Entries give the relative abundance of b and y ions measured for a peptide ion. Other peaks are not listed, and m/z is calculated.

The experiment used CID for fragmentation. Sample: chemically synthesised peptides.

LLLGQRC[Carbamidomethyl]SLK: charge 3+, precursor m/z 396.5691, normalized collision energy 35
147.113, 0.2 [y1]
227.175, 9.3 [b2]
254.133, 0.2 [y4++]
260.197, 0.2 [y2]
332.184, 0.1 [y5++]
340.259, 0.8 [b3]
341.224, 0.3 [b6++]
347.229, 0.2 [y3]
396.213, 0.1 [y6++]
421.239, 0.1 [b7++]
424.724, 5.4 [y7++]
464.755, 0.2 [b8++]
481.266, 100.0 [y8++]
507.260, 0.2 [y4]
521.297, 0.2 [b9++]
537.808, 7.4 [y9++]
663.361, 0.1 [y5]
681.441, 0.1 [b6]
791.419, 0.1 [y6]
848.441, 0.1 [y7]
928.503, 0.1 [b8]

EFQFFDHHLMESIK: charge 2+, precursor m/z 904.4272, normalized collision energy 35
260.197, 1.1 [y2]
277.118, 1.6 [b2]
347.229, 12.4 [y3]
405.177, 6.7 [b3]
429.231, 1.2 [y7++]
476.203, 10.9 [b7++]
476.271, 10.9 [y4]
497.761, 5.8 [y8++]
552.245, 11.3 [b4]
555.274, 1.6 [y9++]
607.312, 28.1 [y5]
628.808, 7.5 [y10++]
666.795, 6.1 [b10++]
699.314, 7.3 [b5]
702.342, 22.2 [y11++]
720.396, 20.9 [y6]
731.316, 8.7 [b11++]
766.372, 100.0 [y12++]
774.832, 29.8 [b12++]
814.341, 18.4 [b6]
831.375, 21.0 [b13++]
857.455, 44.5 [y7]
951.400, 13.2 [b7]
994.514, 70.9 [y8]
1088.458, 14.8 [b8]
1109.541, 31.6 [y9]
1201.542, 15.2 [b9]
1256.609, 33.5 [y10]
1332.583, 11.5 [b10]
1403.678, 23.7 [y11]
1461.626, 21.9 [b11]
1531.736, 6.8 [y12]
1548.658, 2.0 [b12]
1661.742, 5.5 [b13]
1678.805, 0.6 [y13]

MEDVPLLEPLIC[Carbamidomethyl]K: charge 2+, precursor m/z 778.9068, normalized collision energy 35
261.090, 4.2 [b2]
307.143, 2.7 [y2]
376.117, 22.2 [b3]
380.207, 0.1 [y6++]
420.228, 0.8 [y3]
475.186, 20.4 [b4]
493.291, 0.1 [y8++]
533.312, 0.4 [y4]
541.818, 5.6 [y9++]
572.238, 0.8 [b5]
591.352, 1.2 [y10++]
630.364, 15.0 [y5]
648.865, 0.5 [y11++]
685.323, 2.6 [b6]
713.387, 0.9 [y12++]
759.407, 14.6 [y6]
798.407, 5.0 [b7]
872.491, 5.1 [y7]
927.449, 7.4 [b8]
985.575, 2.5 [y8]
1024.502, 0.1 [b9]
1082.628, 100.0 [y9]
1137.586, 0.9 [b10]
1181.696, 1.7 [y10]
1250.670, 3.4 [b11]
1296.723, 3.4 [y11]
1410.701, 1.1 [b12]
1425.766, 0.1 [y12]

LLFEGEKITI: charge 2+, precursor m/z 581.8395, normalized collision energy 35
227.175, 27.2 [b2]
233.150, 44.5 [y2]
302.189, 0.5 [y5++]
346.234, 3.2 [y3]
374.244, 9.8 [b3]
395.221, 0.5 [y7++]
409.226, 1.1 [b7++]
465.768, 8.6 [b8++]
468.755, 43.0 [y8++]
474.329, 13.5 [y4]
503.286, 25.5 [b4]
516.292, 87.9 [b9++]
525.297, 11.7 [y9++]
560.308, 11.9 [b5]
603.371, 6.9 [y5]
660.393, 51.3 [y6]
689.350, 29.4 [b6]
789.435, 25.0 [y7]
817.445, 15.4 [b7]
930.529, 100.0 [b8]
936.504, 85.8 [y8]
1031.577, 48.5 [b9]
1049.588, 3.4 [y9]

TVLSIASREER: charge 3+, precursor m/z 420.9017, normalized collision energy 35
175.119, 0.8 [y1]
201.123, 22.7 [b2]
217.106, 0.1 [y3++]
295.156, 0.2 [y4++]
304.162, 1.0 [y2]
314.207, 2.4 [b3]
338.672, 0.9 [y5++]
374.191, 1.9 [y6++]
414.751, 3.5 [b8++]
430.733, 2.4 [y7++]
433.204, 0.3 [y3]
474.249, 12.7 [y8++]
479.272, 0.2 [b9++]
514.324, 0.3 [b5]
530.791, 100.0 [y9++]
543.793, 0.1 [b10++]
580.325, 1.7 [y10++]
585.361, 0.1 [b6]
672.393, 0.1 [b7]
676.337, 0.3 [y5]
747.374, 0.1 [y6]
860.458, 0.1 [y7]

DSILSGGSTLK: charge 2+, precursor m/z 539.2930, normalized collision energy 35
203.066, 4.0 [b2]
253.153, 0.6 [y5++]
260.197, 3.1 [y2]
316.150, 34.3 [b3]
325.179, 0.2 [y7++]
361.245, 4.8 [y3]
381.721, 1.4 [y8++]
429.234, 46.2 [b4]
438.263, 30.0 [y9++]
448.277, 4.7 [y4]
481.779, 5.0 [y10++]
505.298, 14.6 [y5]
516.266, 29.8 [b5]
562.320, 55.6 [y6]
573.288, 6.3 [b6]
630.309, 3.3 [b7]
649.352, 100.0 [y7]
717.341, 4.0 [b8]
762.436, 79.9 [y8]
818.389, 2.6 [b9]
875.520, 8.1 [y9]
931.473, 16.5 [b10]
962.552, 0.3 [y10]

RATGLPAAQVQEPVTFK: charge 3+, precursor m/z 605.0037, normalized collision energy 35
198.118, 0.1 [y3++]
228.146, 1.5 [b2]
250.153, 0.1 [b5++]
294.181, 5.8 [y2]
296.179, 1.0 [y5++]
298.679, 3.3 [b6++]
329.193, 0.3 [b3]
334.198, 4.6 [b7++]
360.700, 0.6 [y6++]
369.716, 20.8 [b8++]
386.215, 0.3 [b4]
395.229, 7.9 [y3]
424.729, 9.0 [y7++]
433.746, 20.8 [b9++]
474.263, 23.4 [y8++]
483.280, 100.0 [b10++]
494.297, 0.5 [y4]
499.299, 20.0 [b5]
547.309, 25.9 [b11++]
591.350, 22.2 [y5]
596.352, 1.5 [b6]
611.831, 5.7 [b12++]
657.856, 8.3 [y12++]
660.357, 1.1 [b13++]
667.389, 13.8 [b7]
709.891, 17.2 [b14++]
714.398, 0.3 [y13++]
720.393, 28.8 [y6]
738.426, 10.8 [b8]
742.909, 0.7 [y14++]
760.415, 21.3 [b15++]
828.951, 0.2 [y16++]
848.451, 65.2 [y7]
866.484, 26.2 [b9]
947.520, 17.9 [y8]
965.553, 7.6 [b10]
1075.578, 3.4 [y9]
1093.611, 0.8 [b11]
1146.615, 0.4 [y10]
1217.652, 0.2 [y11]
1222.654, 0.3 [b12]

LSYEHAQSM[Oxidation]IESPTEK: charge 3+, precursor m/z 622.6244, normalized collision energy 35
201.123, 6.9 [b2]
237.632, 0.5 [y4++]
276.155, 1.7 [y2]
281.148, 0.6 [y5++]
351.166, 0.9 [b6++]
364.187, 1.9 [b3]
377.203, 1.2 [y3]
402.211, 3.9 [y7++]
415.196, 3.6 [b7++]
458.712, 3.2 [b8++]
474.256, 15.9 [y4]
475.729, 11.0 [y8++]
493.229, 3.0 [b4]
519.245, 20.7 [y9++]
532.229, 32.9 [b9++]
561.288, 36.3 [y5]
583.274, 4.4 [y10++]
588.771, 28.8 [b10++]
618.792, 0.1 [y11++]
630.288, 3.0 [b5]
653.293, 18.2 [b11++]
687.322, 8.6 [y12++]
690.330, 58.1 [y6]
696.809, 3.8 [b12++]
701.325, 4.2 [b6]
745.335, 1.5 [b13++]
751.843, 8.4 [y13++]
803.415, 38.6 [y7]
829.384, 19.4 [b7]
833.375, 100.0 [y14++]
860.380, 5.5 [b15++]
876.891, 50.4 [y15++]
916.416, 4.6 [b8]
950.450, 5.5 [y8]
1037.482, 4.4 [y9]
1063.451, 9.5 [b9]
1165.541, 0.1 [y10]
1176.535, 1.9 [b10]
1236.578, 0.4 [y11]
1305.578, 0.2 [b11]
1392.610, 0.3 [b12]